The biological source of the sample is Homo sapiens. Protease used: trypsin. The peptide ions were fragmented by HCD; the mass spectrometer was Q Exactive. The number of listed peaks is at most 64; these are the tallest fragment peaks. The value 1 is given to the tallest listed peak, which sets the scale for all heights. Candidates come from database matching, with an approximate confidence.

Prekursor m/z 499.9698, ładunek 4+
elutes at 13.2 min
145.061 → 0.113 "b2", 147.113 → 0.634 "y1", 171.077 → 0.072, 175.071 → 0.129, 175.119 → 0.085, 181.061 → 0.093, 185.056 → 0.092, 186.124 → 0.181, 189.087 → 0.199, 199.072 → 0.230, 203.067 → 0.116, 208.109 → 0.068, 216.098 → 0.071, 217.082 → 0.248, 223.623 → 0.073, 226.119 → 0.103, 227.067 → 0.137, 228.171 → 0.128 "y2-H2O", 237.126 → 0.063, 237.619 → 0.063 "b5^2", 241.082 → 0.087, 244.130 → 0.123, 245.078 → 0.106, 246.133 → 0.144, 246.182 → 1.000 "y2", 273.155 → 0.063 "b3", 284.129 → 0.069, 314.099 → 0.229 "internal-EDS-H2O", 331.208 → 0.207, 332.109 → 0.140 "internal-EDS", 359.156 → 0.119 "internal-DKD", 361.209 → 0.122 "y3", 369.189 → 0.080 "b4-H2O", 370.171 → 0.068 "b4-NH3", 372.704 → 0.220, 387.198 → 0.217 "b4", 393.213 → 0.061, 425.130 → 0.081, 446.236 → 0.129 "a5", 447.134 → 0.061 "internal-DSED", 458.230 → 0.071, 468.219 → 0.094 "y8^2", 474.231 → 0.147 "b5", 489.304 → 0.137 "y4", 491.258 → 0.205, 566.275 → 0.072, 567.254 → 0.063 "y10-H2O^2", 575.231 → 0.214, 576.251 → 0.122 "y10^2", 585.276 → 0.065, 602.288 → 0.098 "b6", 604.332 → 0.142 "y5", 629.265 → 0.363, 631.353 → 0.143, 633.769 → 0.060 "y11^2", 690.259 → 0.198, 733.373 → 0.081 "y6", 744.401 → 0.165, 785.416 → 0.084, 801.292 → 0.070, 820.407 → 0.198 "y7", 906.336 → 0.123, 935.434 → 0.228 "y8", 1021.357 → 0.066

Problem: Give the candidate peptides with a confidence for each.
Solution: SGKNSQEDSEDSEDKDVK
Estimated confidence: very high

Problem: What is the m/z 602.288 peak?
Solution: At m/z 602.288 the ion is b6, which denotes the first 6 residues (SGKNSQ), charge 1+.

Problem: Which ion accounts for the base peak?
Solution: The annotation at m/z 246.182 is y2, which stands for the last 2 residues (VK), charge 1+.

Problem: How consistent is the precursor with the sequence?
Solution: Taking 499.9699 as the calculated m/z, the error equals -0.2 ppm.